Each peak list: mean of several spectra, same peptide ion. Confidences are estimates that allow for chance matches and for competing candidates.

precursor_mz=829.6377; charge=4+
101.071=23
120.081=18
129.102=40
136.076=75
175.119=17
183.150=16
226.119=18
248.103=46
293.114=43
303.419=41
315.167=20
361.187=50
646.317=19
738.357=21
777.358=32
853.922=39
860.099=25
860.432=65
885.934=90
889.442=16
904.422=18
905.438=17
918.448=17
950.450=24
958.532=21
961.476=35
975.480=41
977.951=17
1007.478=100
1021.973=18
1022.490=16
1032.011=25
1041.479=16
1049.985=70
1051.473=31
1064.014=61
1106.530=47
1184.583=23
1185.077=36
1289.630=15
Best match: YEEDNSPLGVIGSFTYTEKSRTASSGDYNK, probability 0.90
Modified residues: none; Molecular formula: C143H215N37O54; Calculated mass: 3314.5215 Da; Bonds covered: 9 of 29; Protein match: Outer membrane protein X (ompX, P0A917); Protein positions: 53-82; Organism: Escherichia coli
Ion assignments: 120.081 [F immonium], 129.102 [y1-H2O], 136.076 [Y immonium], 293.114 [b2], 853.922 [y15++], 860.099 [y24+++], 860.432 [y24+++ 13C], 904.422 [y16++], 977.951 [y17++], 1041.479 [y19-NH3++], 1049.985 [y19++], 1051.473 [y29+++], 1106.530 [y20++], 1184.583 [y22++], 1185.077 [y22++ 13C], 1289.630 [y24++]

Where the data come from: The sample originates from Escherichia coli. Peptide fragmentation: HCD.